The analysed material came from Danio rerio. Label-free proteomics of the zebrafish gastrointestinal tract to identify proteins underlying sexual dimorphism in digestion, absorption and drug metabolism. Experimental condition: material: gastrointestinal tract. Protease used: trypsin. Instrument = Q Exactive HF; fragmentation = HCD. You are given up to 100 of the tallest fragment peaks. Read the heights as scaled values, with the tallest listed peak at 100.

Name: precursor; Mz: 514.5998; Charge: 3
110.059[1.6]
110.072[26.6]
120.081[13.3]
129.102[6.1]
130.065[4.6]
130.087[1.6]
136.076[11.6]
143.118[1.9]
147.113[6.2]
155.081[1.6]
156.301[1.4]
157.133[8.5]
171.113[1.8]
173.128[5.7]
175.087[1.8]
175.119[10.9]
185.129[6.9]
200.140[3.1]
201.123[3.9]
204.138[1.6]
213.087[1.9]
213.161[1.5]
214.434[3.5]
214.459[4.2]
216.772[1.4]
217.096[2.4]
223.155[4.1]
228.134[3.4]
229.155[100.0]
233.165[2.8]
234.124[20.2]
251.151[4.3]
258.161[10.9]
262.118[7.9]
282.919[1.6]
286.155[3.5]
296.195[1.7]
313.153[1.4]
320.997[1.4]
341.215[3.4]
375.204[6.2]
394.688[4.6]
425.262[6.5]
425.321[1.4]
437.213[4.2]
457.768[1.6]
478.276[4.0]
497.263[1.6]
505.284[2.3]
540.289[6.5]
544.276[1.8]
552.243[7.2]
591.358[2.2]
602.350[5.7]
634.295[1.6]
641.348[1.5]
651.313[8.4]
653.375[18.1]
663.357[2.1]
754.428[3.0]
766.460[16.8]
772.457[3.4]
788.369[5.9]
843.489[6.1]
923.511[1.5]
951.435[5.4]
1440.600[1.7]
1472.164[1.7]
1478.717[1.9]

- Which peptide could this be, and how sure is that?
  HLNLIYHVDFDR
Conf.: very high
Next best: none found

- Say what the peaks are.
  175.119 → y1
437.213 → y3
552.243 → y4
651.313 → y5
788.369 → y6
394.688 → y6(2+)
951.435 → y7
251.151 → b2
478.276 → b4
591.358 → b5
754.428 → b6
223.155 → a2
110.072 → imm H
120.081 → imm F
136.076 → imm Y
Likely co-fragmented peptide: NFILDHLR (2+), giving b2 262.118, b3 375.204, y3 425.262, y4 540.289, y5 653.375, y6 766.460